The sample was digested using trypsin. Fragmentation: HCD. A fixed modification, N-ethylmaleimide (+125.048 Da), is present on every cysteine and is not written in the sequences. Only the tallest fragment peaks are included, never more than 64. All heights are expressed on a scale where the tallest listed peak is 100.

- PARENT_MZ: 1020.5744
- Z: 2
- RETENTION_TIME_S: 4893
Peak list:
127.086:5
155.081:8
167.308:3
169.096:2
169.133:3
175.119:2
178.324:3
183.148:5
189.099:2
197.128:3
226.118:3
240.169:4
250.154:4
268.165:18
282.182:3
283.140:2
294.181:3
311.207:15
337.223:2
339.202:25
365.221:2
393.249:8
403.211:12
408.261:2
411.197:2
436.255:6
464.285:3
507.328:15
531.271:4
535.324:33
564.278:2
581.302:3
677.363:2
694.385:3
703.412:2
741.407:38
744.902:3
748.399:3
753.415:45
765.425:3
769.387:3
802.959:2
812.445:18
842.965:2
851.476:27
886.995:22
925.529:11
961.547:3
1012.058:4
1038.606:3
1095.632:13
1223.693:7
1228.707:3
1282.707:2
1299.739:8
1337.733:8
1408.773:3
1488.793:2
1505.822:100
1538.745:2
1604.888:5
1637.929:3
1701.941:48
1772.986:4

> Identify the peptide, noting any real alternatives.
* GPIAPVPANQGLLAPLQPMR (prob. 99%)

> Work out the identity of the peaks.
a2 127.086 | b2 155.081 | int(AP) 169.096 | int(PV-CO) 169.133 | y1 175.119 | int(PV) 197.128 | int(QP) 226.118 | a3 240.169 | b3-H2O 250.154 | b3 268.165 | int(PIA) 282.182 | int(PAN) 283.140 | int(PVP) 294.181 | a4 311.207 | b4 339.202 | int(APVP) 365.221 | y3 403.211 | a5 408.261 | int(PANQ) 411.197 | b5 436.255 | a6 507.328 | y4 531.271 | b6 535.324 | int(PANQGL) 581.302 | b8 703.412 | y6 741.407 | y14-NH3^2 744.902 | y14^2 753.415 | y7 812.445 | y16-NH3^2 842.965 | y16^2 851.476 | y17^2 886.995 | y8 925.529 | precursor-NH3^2 1012.058 | y9 1038.606 | y10 1095.632 | y11 1223.693 | b13 1228.707 | b14-NH3 1282.707 | b14 1299.739 | y12 1337.733 | y13 1408.773 | y14-NH3 1488.793 | y14 1505.822 | y15 1604.888 | b17 1637.929 | y16 1701.941 | y17 1772.986